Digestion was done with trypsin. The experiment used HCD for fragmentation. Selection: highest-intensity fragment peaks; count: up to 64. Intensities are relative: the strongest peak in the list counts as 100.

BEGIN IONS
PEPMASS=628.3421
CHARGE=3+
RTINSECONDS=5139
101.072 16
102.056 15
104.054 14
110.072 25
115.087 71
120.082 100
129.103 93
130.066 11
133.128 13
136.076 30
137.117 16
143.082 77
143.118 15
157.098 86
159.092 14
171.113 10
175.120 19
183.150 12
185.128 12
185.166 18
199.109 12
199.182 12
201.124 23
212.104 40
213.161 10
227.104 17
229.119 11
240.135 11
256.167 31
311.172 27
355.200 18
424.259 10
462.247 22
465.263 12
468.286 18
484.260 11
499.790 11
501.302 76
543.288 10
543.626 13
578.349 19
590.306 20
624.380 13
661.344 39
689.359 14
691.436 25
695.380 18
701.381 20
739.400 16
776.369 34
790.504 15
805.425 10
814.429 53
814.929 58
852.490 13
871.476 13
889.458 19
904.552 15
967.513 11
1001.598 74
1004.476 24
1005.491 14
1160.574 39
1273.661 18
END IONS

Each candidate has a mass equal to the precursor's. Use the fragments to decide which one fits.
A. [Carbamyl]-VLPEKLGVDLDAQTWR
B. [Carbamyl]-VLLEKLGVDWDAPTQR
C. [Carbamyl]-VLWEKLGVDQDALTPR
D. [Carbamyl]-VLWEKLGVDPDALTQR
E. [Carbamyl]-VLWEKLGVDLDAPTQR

Answer: A

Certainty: 99%
Fragment annotation: y1 175.12 | y3 462.25 | y4 590.31 | y5 661.34 | y6 776.37 | y7 889.46 | y8 1004.48 | y10 1160.57 | y11 1273.66 | y12++ 701.38 | y14++ 814.43 | y14+++ 543.29 | b1 143.08 | b2 256.17 | y14-H2O++ 805.43 | a1 115.09 | int PEK 355.20 | int LPEK 468.29 | Q immonium 101.07 | E immonium 102.06 | W immonium 159.09 | y14+++ iso1 543.63 | y14++ iso1 814.93